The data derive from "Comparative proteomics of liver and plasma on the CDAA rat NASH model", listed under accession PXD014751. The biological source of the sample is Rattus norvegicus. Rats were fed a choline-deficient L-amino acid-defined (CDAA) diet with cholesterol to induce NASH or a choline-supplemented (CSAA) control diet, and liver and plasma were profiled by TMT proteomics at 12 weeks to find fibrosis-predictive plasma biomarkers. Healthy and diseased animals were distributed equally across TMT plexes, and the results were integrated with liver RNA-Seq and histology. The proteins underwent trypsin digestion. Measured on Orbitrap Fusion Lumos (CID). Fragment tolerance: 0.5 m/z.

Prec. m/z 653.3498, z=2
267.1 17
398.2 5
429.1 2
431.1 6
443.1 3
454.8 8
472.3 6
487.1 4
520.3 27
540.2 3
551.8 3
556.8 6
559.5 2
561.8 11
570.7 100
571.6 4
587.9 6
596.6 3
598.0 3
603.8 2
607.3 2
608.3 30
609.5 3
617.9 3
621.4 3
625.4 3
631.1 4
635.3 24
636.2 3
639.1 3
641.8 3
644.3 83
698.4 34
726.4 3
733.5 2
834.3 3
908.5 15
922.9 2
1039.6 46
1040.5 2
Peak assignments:
267.1: y2
398.2: y3
472.3: b2
608.3: y5
609.5: y5 iso1
644.3: precursor-H2O^2
698.4: b4
834.3: y7
908.5: b6
1039.6: b7
1040.5: b7 iso1
Peptide call: [TMT6plex]-ELPEPLMTF
ID confidence: 0.98
Modified residues: a TMT 6/10/11-plex tag on the N-terminus
Molecular formula: C58[13C]4H97N10[15N]O17S
Monoisotopic mass: 1304.6889 Da
Error: -3.0 ppm
Matched intensity: 49%
Cleavages seen: 4 of 8
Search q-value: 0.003
Measured neutral mass: 1304.685 Da
Residues whose order the peaks leave open: E1-L2, P3-E4, P5-L6, T8-F9